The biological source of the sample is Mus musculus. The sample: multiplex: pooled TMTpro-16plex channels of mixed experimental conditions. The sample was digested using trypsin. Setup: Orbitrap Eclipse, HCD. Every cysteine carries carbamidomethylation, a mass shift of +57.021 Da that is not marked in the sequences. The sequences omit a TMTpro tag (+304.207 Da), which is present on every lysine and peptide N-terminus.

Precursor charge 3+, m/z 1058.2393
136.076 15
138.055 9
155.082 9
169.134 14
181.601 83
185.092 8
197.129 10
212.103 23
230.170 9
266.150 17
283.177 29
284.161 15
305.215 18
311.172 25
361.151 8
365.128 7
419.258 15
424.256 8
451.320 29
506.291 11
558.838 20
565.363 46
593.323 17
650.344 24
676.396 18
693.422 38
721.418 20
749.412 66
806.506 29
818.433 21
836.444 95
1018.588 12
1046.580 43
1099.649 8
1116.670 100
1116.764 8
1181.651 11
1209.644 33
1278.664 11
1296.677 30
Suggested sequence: NSSGVSPLYSPVSFCGIPGGVLQNK
Assignment confidence: 99%
Modifications: only the fixed ones | Monoisotopic mass: 3171.6884 Da | Precursor error: +2.4 ppm | From protein: WD repeat-containing protein 11 (Wdr11, Q8K1X1) | Precursor neutral mass: 3171.696 Da
Marked peaks:
- y8, 1116.670
- b6, 836.444
- b5, 749.412
- y2, 565.363
- b8, 1046.580
- y3, 693.422
- b9, 1209.644
- b10, 1296.677
- y1, 451.320
- y4, 806.506
- int(PGGV), 311.172
- b4, 650.344
- int(PGG), 212.103
- b6-H2O, 818.433
- y8(2+), 558.838
- a5, 721.418
- intact tag, 305.215
- y3-NH3, 676.396
- b3, 593.323
- int(VSP-H2O), 266.150
- int(VSP), 284.161
- b1, 419.258
- immonium Y, 136.076
- int(PV-CO), 169.134
- a8, 1018.588
- b2, 506.291
- b10-H2O, 1278.664
- a9, 1181.651
- int(PV), 197.129
- int(PG), 155.082
- y8-NH3, 1099.649
- int(PGGVL), 424.256
- int(SP), 185.092
- int(FCG), 365.128